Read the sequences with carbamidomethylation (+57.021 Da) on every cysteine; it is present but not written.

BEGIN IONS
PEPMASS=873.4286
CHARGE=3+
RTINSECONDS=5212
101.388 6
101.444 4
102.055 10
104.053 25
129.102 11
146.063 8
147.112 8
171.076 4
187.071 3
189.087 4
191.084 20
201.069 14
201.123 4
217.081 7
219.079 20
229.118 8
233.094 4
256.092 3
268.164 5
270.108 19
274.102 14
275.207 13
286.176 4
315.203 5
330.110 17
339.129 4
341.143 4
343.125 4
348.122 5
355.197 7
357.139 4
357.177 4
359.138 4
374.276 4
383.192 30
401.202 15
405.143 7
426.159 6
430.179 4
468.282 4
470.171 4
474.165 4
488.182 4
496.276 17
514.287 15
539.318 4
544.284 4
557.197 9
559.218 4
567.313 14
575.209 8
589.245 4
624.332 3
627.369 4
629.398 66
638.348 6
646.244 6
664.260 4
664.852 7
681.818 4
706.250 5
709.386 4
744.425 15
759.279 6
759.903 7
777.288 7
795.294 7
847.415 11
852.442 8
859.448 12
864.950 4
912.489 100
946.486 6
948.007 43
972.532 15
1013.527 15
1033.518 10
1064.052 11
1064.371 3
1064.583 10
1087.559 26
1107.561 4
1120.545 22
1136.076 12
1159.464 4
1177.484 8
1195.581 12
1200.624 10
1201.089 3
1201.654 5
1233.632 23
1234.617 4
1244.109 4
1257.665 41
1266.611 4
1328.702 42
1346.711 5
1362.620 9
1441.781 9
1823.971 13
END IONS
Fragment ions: 102.055: E immonium; 104.053: M immonium; 129.102: y1-H2O; 147.112: y1; 171.076: internal-ST-H2O; 187.071: internal-EG; 189.087: internal-ST; 191.084: a2; 201.069: b2-H2O; 217.081: internal-SE; 219.079: b2; 233.094: internal-TM; 256.092: internal-SEG-H2O; 270.108: internal-PGD; 274.102: internal-SEG; 275.207: y2; 315.203: y6++; 330.110: b3-H2O; 341.143: internal-APGD; 348.122: b3; 355.197: internal-PSAV; 357.177: internal-AGLD; 374.276: y3; 383.192: internal-PGDL; 405.143: b4; 474.165: b5-H2O; 496.276: internal-PGDLI; 544.284: y10++; 567.313: internal-PGDLIA; 575.209: b6-H2O; 629.398: y6; 664.852: y13++; 706.250: b7-H2O; 744.425: y7; 777.288: b8-H2O; 795.294: b8; 859.448: y8; 912.489: y18++; 948.007: y19++; 972.532: y9; 1013.527: y20++; 1064.052: y21++; 1087.559: y10; 1107.561: y22++; 1136.076: y23++; 1159.464: b12-H2O; 1177.484: b12; 1244.109: y25++; 1257.665: y12; 1328.702: y13; 1441.781: y14; 1823.971: y18
ID: MSEGSTMAPGDLIAGLDLDDPSAVKK (confidence 99%)
Molecular formula: C110H184N28O41S2 | Calculated monoisotopic mass: 2617.2615 Da | Precursor error: +0.9 ppm | Matched intensity: 71% | Bonds covered: 19 of 25 | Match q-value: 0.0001 | Protein match: Uncharacterized protein (AXG93_399s1250, A0A176WL04) | Taxon: Marchantia polymorpha | Precursor neutral mass: 2617.264 Da
Probably co-isolated: DLTAILSSVGAEADKEK (2+, m/z 873.96): 229.118: b2; 401.202: b4; 514.287: b5; 627.369: b6; 847.415: y8; 946.486: y9; 1033.518: y10; 1120.545: y11; 1233.632: y12; 1346.711: y13

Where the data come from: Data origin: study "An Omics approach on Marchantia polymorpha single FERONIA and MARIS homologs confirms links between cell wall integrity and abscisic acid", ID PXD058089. Origin (species): Marchantia polymorpha. Experimental condition: run type: fraction series; material: thallus with rhizoids; pooled conditions: Tak-1, Tak-2, Mpfer-1, Mpmri-1; extract: strong cation exchange fractionation; fraction: SCX fraction 5. Digestion of the proteins employed trypsin. Instrument: Q Exactive Plus; fragmentation: HCD.